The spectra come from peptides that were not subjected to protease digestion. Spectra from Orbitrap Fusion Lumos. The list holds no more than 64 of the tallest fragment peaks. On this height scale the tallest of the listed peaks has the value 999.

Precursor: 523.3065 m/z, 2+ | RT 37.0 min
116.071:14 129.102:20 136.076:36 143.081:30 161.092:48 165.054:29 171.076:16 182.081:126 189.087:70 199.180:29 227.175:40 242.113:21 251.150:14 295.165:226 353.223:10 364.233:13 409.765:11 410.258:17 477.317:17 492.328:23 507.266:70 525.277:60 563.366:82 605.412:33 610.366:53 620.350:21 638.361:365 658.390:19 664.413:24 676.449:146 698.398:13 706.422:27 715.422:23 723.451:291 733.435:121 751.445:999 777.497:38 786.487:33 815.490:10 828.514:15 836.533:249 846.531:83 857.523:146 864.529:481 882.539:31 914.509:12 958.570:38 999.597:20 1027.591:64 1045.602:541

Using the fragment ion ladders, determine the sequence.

The precursor at m/z 523.3065 with charge 2+ has a neutral mass of 1044.598 Da.

The y ions, taken from the C-terminus, build up from water plus a proton (19.018):
y1 182.081: +163.063 = Y
y2 295.165: +113.084 = L/I
y(n) 658.390: +363.225 = a gap, not read here
y(n) 786.487: +128.097 = K
y(n) 857.523: +71.036 = A
y(n) 958.570: +101.047 = T
From the end of the y ladder to the whole peptide (MH+): 87.04 = S

The b ladder begins at 1.007 (a proton) and is read from the N-terminus:
b2 189.087: +188.080 = a gap consistent with G + M, or S + T
b(n) 525.277: +336.190 = a gap, not read here
b(n) 638.361: +113.084 = L/I
b(n) 751.445: +113.084 = L/I
b(n) 864.529: +113.084 = L/I
Between the last b ion and the whole peptide (MH+ - H2O): 163.07 = Y

Given the precursor mass, the b ion at 525.277 and the y ion at 658.390 break bonds that are 137.05 apart: H

The spectrum is assigned to STAKHLLLY, calculated mass 1044.597 Da. The masses do not tell L from I, so that choice is not read from the ladders.

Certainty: 99%
Interpreted peaks: 136.076 imm. Y; 161.092 a2; 171.076 b2-H2O; 182.081 y1; 189.087 b2; 199.180 LL-CO internal; 227.175 LL internal; 242.113 b3-H2O; 251.150 HL internal; 295.165 y2; 364.233 HLL internal; 477.317 HLLL internal; 492.328 KHLL internal; 507.266 b5-H2O; 525.277 b5; 610.366 a6; 620.350 b6-H2O; 638.361 b6; 658.390 y5; 723.451 a7; 733.435 b7-H2O; 751.445 b7; 786.487 y6; 836.533 a8; 857.523 y7; 864.529 b8; 958.570 y8; 1045.602 prec